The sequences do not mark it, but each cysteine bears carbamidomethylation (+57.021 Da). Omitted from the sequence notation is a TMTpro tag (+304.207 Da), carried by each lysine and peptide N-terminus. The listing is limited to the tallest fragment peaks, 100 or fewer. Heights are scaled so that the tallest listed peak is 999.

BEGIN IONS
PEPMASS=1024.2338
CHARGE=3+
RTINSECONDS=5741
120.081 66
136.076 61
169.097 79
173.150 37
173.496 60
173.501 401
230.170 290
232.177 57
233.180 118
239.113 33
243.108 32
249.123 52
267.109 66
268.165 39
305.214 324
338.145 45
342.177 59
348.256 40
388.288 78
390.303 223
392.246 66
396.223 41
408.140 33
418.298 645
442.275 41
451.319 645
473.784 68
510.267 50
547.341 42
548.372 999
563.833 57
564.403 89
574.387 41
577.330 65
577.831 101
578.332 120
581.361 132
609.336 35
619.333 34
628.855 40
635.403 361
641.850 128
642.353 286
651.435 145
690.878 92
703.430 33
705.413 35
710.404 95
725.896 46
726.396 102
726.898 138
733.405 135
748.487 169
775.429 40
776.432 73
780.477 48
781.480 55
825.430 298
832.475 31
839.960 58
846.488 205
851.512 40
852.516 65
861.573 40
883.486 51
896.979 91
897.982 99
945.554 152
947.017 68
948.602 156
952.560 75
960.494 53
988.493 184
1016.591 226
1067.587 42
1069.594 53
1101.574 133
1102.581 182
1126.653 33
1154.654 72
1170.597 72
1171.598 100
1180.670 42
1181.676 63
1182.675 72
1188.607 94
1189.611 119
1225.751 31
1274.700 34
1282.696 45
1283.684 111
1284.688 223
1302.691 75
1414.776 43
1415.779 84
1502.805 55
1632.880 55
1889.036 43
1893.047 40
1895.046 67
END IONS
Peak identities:
y_1 451.319
y_2 564.403
y_3 651.435
y_4 780.477
y_5 851.512
y_6 952.560
y_7 1067.587
y_8 1180.670
b_1 418.298
b_2 547.341
b_4 733.405
b_5 846.488
b_6 945.554
b_7 1016.591
b_8++ 577.330
b_9 1282.696
b_9++ 641.850
b_11++ 725.896
b_12++ 775.429
a_1 390.303
a_4 705.413
int(PAV) 268.165
int(AHE) 338.145
int(VQN) 342.177
int(PAVQ) 396.223
int(PAVQN) 510.267
int(PAVQNV) 609.336
tag ion 305.214
ID: LEGELVAHEPAVQNVLDTAESLK, 99%
Calculated monoisotopic mass: 3069.6843 Da; Intensity explained: 33%; Bonds covered: 18 of 22; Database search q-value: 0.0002; Neutral mass: 3069.680 Da

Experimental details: The biological source of the sample is Rattus norvegicus. Sample details: material: whole brain. Proteolysis was carried out with trypsin. The fragmentation method was HCD, and the measurements were made on Orbitrap Fusion.